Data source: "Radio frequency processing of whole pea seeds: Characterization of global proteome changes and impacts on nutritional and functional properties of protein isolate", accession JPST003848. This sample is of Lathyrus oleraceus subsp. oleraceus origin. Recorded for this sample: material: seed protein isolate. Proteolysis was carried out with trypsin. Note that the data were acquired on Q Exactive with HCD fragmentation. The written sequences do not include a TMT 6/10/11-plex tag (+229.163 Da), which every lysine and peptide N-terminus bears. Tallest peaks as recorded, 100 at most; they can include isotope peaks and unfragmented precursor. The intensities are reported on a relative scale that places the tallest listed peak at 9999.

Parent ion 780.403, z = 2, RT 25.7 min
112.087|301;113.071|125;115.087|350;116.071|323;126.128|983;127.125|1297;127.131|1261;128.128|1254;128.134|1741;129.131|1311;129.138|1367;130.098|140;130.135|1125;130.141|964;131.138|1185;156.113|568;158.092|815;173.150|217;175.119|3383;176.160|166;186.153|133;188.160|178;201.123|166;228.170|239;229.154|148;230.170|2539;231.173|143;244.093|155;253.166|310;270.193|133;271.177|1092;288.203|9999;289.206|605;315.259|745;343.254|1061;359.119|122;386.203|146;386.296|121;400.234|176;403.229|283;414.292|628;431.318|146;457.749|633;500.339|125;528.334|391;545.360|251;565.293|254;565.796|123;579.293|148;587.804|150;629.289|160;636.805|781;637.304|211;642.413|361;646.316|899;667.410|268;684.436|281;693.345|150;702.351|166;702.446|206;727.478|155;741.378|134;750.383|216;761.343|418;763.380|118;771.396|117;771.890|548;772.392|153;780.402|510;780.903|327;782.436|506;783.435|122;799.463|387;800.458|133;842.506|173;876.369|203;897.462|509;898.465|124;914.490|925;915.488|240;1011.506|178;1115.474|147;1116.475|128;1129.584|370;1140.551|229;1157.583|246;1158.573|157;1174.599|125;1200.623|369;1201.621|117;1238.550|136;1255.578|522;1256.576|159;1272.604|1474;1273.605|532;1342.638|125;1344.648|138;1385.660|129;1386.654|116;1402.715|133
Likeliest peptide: LANRDDNEDLR, 0.99
Molecular formula: C60[13C]4H107N20[15N]O24 | Calculated mass: 1558.7902 Da | Bonds covered: 9 of 10 | Termini: one end was not made by the enzyme
Peak assignments:
y2: 288.203
y1: 175.119
tag ion: 230.170
reporter: 128.134
b9: 1272.604
reporter: 129.138
reporter: 129.131
reporter: 127.125
reporter: 127.131
reporter: 128.128
reporter: 131.138
reporter: 130.135
y2-NH3: 271.177
b1: 343.254
reporter: 126.128
reporter: 130.141
b6: 914.490
y5: 646.316
y1-NH3: 158.092
b9(2+): 636.805
a1: 315.259
b6(2+): 457.749
b2: 414.292
y2 13C: 289.206
parent-NH3(2+): 771.890
b9 13C: 1273.605
b9-NH3: 1255.578
parent(2+): 780.402
b6-NH3: 897.462
b5-NH3: 782.436
y6: 761.343
b3: 528.334
b5: 799.463
a8: 1129.584
parent(2+) 13C: 780.903
R-NH3 immonium: 112.087
y3: 403.229
b4: 684.436
b4-NH3: 667.410
b8: 1157.583
b6 13C: 915.488
b8-NH3: 1140.551
b9(2+) 13C: 637.304
y7: 876.369
b7-NH3: 1011.506
b5(2+): 400.234
y5-NH3: 629.289
b9-NH3 13C: 1256.576
NE internal: 244.093
parent-NH3(2+) 13C: 772.392
b10(2+): 693.345
b8(2+): 579.293
y3-NH3: 386.203
tag ion 13C: 231.173
y2-H2O: 270.193
a3: 500.339
b6-NH3 13C: 898.465
b5-NH3 13C: 783.435
DNE internal: 359.119
a2: 386.296
parent-H2O(2+): 771.396